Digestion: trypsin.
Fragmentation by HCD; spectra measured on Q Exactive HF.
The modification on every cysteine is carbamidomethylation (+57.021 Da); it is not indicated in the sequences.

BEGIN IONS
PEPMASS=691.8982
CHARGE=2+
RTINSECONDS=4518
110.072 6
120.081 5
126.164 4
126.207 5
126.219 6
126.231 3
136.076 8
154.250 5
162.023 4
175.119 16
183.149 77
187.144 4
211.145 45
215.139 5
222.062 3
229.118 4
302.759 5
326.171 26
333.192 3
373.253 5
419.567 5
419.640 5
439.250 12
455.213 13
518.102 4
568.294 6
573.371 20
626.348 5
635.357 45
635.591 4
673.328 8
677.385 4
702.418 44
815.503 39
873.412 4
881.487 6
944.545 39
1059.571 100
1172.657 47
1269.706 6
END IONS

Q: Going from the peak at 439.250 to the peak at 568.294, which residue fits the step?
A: The step is 129.044; glutamate (E) has residue mass 129.043 and matches it.

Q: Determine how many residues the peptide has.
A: Number of residues: 12.

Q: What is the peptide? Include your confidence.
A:
1. LPIDELESLVVR 0.99

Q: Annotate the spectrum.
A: 1059.571 = y9; 183.149 = a2; 1172.657 = y10; 211.145 = b2; 635.357 = y11++; 702.418 = y6; 815.503 = y7; 944.545 = y8; 326.171 = internal PID; 573.371 = y5; 175.119 = y1; 455.213 = internal PIDE; 439.250 = b4; 568.294 = b5; 1269.706 = y11; 373.253 = y3; 626.348 = y11-H2O++; 229.118 = internal ID

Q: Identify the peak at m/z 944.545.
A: m/z 944.545 corresponds to y8, i.e. the last 8 residues (ELESLVVR), charge 1+.

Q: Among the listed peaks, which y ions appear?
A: y1, y3, y5, y6, y7, y8, y9, y10 and y11.

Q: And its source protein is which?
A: RE02581p (Nrd1, Q5U158), residues 310 to 321.